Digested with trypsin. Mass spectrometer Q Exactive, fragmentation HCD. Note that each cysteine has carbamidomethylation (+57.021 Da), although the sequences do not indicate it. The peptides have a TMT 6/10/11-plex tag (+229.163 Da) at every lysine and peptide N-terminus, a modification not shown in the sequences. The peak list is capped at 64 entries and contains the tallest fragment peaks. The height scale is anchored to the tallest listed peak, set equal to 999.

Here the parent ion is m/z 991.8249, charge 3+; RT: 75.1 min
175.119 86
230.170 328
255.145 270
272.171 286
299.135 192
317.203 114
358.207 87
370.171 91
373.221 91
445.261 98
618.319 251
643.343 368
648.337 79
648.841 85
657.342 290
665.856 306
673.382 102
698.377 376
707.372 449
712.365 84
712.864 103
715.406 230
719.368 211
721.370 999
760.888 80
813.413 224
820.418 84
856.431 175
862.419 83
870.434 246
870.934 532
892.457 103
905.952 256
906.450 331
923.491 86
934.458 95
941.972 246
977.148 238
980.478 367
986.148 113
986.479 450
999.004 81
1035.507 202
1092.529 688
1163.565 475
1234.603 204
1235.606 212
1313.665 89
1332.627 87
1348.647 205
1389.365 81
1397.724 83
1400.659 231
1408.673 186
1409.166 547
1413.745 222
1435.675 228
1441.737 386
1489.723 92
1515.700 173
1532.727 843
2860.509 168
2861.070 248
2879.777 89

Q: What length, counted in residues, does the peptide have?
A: The peptide has 27 residues.

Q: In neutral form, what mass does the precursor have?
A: M = (m/z − 1.00728) × 3 = 2972.453 Da.

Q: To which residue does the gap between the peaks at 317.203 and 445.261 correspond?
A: For a gap of 128.058, the match is glutamine (Q), with residue mass 128.059.

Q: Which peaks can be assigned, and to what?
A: 175.119 is y1 | 230.170 is whole tag | 255.145 is y2-17 | 272.171 is y2 | 299.135 is PSN internal | 317.203 is b1 | 358.207 is b4^2 | 370.171 is PSNA internal | 373.221 is y3 | 445.261 is b2 | 618.319 is y6 | 648.337 is b10-18^2 | 648.841 is b10-18^2 13C | 657.342 is b10^2 | 698.377 is b4-17 | 712.365 is b11-18^2 | 712.864 is b11-17^2 | 715.406 is b4 | 719.368 is y7 | 721.370 is b11^2 | 760.888 is b12-18^2 | 813.413 is b13^2 | 820.418 is y8 | 870.434 is b14^2 | 905.952 is b15^2 | 906.450 is b15^2 13C | 923.491 is b6-17 | 934.458 is y9 | 986.148 is p-17^3 | 1035.507 is y10 | 1092.529 is y11 | 1163.565 is y12 | 1234.603 is y13 | 1235.606 is y13 13C | 1313.665 is b10 | 1348.647 is y14 | 1413.745 is a11 | 1435.675 is y15 | 1441.737 is b11 | 1515.700 is y16-17 | 1532.727 is y16

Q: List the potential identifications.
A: SQNRPQGQSTQPSNAAGTNTTSASTPR (confident, 99%)

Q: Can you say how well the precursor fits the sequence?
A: The error is +1.0 ppm, given a calculated m/z of 991.8239.

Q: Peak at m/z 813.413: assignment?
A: m/z 813.413: b13^2, the first 13 residues (SQNRPQGQSTQPS), charge 2+.

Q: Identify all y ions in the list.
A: y1, y2, y3, y6, y7, y8, y9, y10, y11, y12, y13, y14, y15 and y16.

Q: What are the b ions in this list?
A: b1, b2, b4, b10, b11, b13, b14 and b15.